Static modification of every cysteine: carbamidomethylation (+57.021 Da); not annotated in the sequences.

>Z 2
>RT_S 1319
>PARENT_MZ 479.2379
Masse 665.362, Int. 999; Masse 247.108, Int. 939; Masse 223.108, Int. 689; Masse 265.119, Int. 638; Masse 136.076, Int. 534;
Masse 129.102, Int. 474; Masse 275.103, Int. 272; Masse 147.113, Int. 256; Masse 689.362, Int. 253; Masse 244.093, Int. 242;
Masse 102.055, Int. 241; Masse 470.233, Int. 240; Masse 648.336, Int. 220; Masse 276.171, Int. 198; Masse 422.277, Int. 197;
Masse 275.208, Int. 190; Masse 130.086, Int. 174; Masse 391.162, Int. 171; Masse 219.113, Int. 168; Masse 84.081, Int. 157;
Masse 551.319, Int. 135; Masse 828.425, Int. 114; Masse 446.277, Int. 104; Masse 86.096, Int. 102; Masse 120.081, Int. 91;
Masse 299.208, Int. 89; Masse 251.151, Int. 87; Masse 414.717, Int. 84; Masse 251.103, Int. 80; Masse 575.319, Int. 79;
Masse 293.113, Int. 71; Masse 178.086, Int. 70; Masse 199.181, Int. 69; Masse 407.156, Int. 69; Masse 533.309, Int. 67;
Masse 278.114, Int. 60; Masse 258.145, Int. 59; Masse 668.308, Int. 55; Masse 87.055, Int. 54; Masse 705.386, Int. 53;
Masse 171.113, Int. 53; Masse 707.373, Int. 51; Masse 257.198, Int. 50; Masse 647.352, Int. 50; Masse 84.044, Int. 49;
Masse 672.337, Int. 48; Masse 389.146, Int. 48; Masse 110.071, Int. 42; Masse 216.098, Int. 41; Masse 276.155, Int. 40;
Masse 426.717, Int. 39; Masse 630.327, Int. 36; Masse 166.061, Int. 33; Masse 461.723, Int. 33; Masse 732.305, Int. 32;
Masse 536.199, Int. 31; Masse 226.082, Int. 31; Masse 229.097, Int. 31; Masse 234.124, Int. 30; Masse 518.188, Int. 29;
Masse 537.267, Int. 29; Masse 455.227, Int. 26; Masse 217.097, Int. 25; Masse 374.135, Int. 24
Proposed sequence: [+42.0106]-SYNEFKK
Assignment confidence: 90%
Modifications: acetylation on the N-terminus | Monoisotopic mass: 956.4603 Da | Precursor mass error: +0.9 ppm | Share of listed intensity explained: 64% | Cleavages seen: 6 of 6
Peak labels:
147.113 → y1
275.208 → y2
422.277 → y3
551.319 → y4
665.362 → y5
828.425 → y6
414.717 → y6^2
293.113 → b2
407.156 → b3
536.199 → b4
129.102 → y1-H2O
130.086 → y1-NH3
257.198 → y2-H2O
533.309 → y4-H2O
647.352 → y5-H2O
648.336 → y5-NH3
275.103 → b2-H2O
389.146 → b3-H2O
518.188 → b4-H2O
102.055 → a1
265.119 → a2
470.233 → prec-H2O^2
216.098 → int(NE-CO)
226.082 → int(NE-H2O)
244.093 → int(NE)
276.171 → int(FK)
278.114 → int(YN)
391.162 → int(NEF)
84.044 → immonium E-H2O
84.081 → immonium K-NH3
87.055 → immonium N
120.081 → immonium F
136.076 → immonium Y

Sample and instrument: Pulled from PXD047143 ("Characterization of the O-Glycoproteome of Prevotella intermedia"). Sample origin: Prevotella intermedia ATCC 25611 = DSM 20706. Recorded for this sample: strain: ATCC 25611. Cleaved with trypsin. Instrument = Orbitrap Fusion Lumos.